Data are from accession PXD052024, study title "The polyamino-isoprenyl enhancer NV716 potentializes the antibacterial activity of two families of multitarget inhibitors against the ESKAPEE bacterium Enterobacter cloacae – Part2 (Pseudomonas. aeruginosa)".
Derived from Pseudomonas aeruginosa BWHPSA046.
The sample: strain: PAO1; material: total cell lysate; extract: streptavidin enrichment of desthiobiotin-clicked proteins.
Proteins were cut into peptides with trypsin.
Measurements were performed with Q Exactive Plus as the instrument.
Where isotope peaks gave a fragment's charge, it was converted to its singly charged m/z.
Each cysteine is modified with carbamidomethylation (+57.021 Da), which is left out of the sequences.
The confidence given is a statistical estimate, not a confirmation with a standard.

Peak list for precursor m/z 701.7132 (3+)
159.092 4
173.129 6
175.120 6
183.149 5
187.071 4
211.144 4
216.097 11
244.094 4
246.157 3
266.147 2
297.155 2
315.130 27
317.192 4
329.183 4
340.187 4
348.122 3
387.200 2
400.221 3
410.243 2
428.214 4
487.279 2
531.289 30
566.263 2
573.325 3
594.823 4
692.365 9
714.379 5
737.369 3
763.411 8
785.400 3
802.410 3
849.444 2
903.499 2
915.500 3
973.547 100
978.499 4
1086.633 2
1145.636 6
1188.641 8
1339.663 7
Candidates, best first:
* TNLIGM[+15.9949]GVLPLEFK[+43.0058]PGTTR | low, 40%
Identified fragments:
159.092 4 unknown
173.129 6 unknown
175.120 6 y1
183.149 5 unknown
187.071 4 unknown
211.144 4 unknown
216.097 11 b2
244.094 4 unknown
246.157 3 unknown
266.147 2 y5^2
297.155 2 unknown
315.130 27 unknown
317.192 4 unknown
329.183 4 b3
340.187 4 int(PLE)
348.122 3 unknown
387.200 2 unknown
400.221 3 unknown
410.243 2 unknown
428.214 4 unknown
487.279 2 unknown
531.289 30 y5
566.263 2 unknown
573.325 3 unknown
594.823 4 y10^2
692.365 9 unknown
714.379 5 unknown
737.369 3 unknown
763.411 8 unknown
785.400 3 b8-NH3
802.410 3 b8
849.444 2 y7
903.499 2 unknown
915.500 3 b9
973.547 100 unknown
978.499 4 y8
1086.633 2 unknown
1145.636 6 unknown
1188.641 8 y10
1339.663 7 unknown